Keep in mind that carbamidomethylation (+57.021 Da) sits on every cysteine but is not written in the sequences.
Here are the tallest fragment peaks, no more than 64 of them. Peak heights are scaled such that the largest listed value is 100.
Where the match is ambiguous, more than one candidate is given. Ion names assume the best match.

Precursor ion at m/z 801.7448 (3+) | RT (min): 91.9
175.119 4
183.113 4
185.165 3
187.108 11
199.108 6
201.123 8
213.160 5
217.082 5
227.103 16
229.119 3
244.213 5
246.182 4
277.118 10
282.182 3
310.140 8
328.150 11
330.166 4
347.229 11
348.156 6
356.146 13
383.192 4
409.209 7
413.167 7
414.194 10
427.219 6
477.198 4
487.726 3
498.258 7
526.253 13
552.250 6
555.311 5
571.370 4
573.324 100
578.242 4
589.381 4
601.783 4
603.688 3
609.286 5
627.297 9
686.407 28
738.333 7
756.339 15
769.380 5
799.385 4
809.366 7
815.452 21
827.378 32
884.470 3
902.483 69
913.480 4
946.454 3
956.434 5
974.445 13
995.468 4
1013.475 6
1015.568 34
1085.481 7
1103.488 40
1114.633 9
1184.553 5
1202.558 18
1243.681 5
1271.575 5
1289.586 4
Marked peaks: 246.182 y2 +VK, 347.229 y3 +T, 573.324 y5 +PE, 686.407 y6 +I, 815.452 y7 +E, 902.483 y8 +S, 1015.568 y9 +L, 1114.633 y10 +V, 1243.681 y11 +E, 187.108 b2 +SV, 1013.475 b10, 1289.586 b12 +FE, 555.311 y5-H2O, 884.470 y8-H2O, 995.468 b10-H2O, 1271.575 b12-H2O, 183.113 internal-LS-H2O, 185.165 internal-VL-CO, 199.108 internal-PE-CO, 201.123 internal-LS, 213.160 internal-VL, 217.082 internal-SE, 227.103 internal-PE, 229.119 internal-EV, 277.118 internal-FE, 310.140 internal-PET-H2O, 328.150 internal-PET, 330.166 internal-LSE, 348.156 internal-EAF, 356.146 internal-PEE, 413.167 internal-PEEG, 427.219 internal-SEIP, 477.198 internal-EAFE, 526.253 internal-PEEGL, 627.297 internal-PEEGLT
Peptide matches:
- SVPEEGLTEAFEVLSEIPETVK - 99%
Formula: C107H171N23O39
Matched intensity: 66%
Protein: Coatomer subunit beta' (EHI_004590, A0A8U0WQ02)
Position in protein: 497-518
Taxon: Entamoeba histolytica
Measured neutral mass: 2402.213 Da
Residues the ladder does not order: S1-V2, P3-A10, P18-E19, V21-K22

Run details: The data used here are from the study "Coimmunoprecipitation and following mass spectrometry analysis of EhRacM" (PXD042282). The analysed material came from Entamoeba histolytica HM-1:IMSS. The study asks which proteins bind the Rho small GTPase EhRacM, a negative regulator of macropinocytosis in Entamoeba histolytica. HA-tagged EhRacM and an empty HA vector (mock) were expressed in trophozoites, crosslinked, and immunoprecipitated with anti-HA. Three independent co-IP pairs were analysed by shotgun proteomics. The sample: strain: HM-1:IMSS; material: trophozoites; genotype: HA-EhRacM overexpression; treatment: DSP crosslinking; medium: BIS medium; extract: anti-HA co-immunoprecipitation eluate. The peptides come from proteins digested with trypsin. Tandem mass spectra were obtained on Orbitrap Fusion Lumos.